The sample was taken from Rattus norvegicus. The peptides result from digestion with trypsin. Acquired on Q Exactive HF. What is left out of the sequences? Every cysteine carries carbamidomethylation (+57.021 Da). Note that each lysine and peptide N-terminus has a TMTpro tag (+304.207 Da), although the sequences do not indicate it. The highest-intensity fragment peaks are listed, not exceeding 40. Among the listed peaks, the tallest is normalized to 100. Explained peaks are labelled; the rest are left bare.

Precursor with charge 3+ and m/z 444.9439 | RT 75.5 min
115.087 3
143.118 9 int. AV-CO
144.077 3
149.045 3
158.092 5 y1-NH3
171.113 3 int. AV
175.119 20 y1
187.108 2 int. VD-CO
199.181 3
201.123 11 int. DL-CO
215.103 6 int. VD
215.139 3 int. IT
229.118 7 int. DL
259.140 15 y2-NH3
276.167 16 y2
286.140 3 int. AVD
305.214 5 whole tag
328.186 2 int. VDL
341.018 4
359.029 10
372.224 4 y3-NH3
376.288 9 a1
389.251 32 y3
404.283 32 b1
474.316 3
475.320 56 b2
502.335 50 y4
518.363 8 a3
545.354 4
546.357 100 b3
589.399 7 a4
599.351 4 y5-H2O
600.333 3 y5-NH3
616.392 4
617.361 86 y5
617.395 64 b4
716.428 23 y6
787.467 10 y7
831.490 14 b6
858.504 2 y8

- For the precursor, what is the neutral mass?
  1331.810 Da, i.e. (m/z − 1.00728) × 3.

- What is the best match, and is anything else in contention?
  VAAAVDLITR
Reliability: 0.99

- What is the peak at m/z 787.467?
  The signal at m/z 787.467 corresponds to y7, namely the last 7 residues (AVDLITR), charge 1+.

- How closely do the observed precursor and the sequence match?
  The theoretical value, m/z 444.9439, yields a relative error of +0.1 ppm.

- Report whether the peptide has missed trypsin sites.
  Count: 0.

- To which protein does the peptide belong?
  Fatty acid synthase (Fasn, P12785), residues 2391 to 2400.